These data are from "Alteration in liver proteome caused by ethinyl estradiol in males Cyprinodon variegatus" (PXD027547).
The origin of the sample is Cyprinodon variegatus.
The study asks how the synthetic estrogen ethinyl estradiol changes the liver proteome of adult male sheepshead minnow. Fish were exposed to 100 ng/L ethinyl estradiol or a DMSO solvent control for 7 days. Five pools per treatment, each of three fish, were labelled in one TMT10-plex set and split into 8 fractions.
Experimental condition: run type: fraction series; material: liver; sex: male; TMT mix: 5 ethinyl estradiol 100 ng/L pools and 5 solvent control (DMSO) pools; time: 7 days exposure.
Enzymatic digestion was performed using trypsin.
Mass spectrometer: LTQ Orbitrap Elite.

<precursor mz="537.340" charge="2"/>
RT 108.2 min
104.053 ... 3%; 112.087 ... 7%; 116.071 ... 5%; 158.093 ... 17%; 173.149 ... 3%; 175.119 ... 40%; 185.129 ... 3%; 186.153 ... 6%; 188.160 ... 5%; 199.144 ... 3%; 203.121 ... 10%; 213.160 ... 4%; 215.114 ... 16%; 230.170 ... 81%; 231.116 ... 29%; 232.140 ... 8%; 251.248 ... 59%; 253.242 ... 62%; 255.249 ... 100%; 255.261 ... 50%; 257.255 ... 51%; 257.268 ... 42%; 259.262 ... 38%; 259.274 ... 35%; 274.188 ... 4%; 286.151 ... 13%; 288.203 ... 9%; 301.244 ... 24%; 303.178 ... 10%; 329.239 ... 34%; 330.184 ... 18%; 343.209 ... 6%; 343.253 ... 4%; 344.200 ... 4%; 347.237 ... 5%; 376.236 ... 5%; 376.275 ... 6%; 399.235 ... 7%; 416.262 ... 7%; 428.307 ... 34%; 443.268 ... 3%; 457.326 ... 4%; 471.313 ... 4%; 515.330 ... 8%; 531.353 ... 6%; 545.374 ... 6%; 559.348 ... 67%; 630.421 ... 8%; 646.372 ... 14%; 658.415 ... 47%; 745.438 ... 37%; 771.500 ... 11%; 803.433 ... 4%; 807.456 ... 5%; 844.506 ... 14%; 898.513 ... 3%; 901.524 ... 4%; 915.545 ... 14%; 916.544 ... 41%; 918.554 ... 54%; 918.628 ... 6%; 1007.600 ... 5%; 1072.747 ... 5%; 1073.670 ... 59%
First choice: [TMT6plex]-VVMVLAGR
Conf.: 0.99
Mods: a TMT 6/10/11-plex tag on the N-terminus
Molecular formula: C45[13C]4H89N12[15N]O11S
Calculated mass: 1072.6630 Da
Intensity explained: 45%
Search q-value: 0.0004
Protein: 60S ribosomal protein L27 (A0A3Q2D2Q8)
Position in protein: 10-17
Taxon: Cyprinodon variegatus
Residues whose order the peaks leave open: none
Interpreted peaks: y1 at 175.119 | y2 at 232.140 | y3 at 303.178 | y4 at 416.262 | y5 at 515.330 | y6 at 646.372 | y7 at 745.438 | b1 at 329.239 | b2 at 428.307 | b3 at 559.348 | b4 at 658.415 | b5 at 771.500 | y1-NH3 at 158.093 | y2-NH3 at 215.114 | y3-NH3 at 286.151 | y4-NH3 at 399.235 | a1 at 301.244 | a3 at 531.353 | a4 at 630.421 | p at 1073.670 | internal VMV at 330.184 | internal MVL at 344.200 | internal VMVL at 443.268 | imm(M) at 104.053 | imm(R-NH3) at 112.087 | cleaved tag at 230.170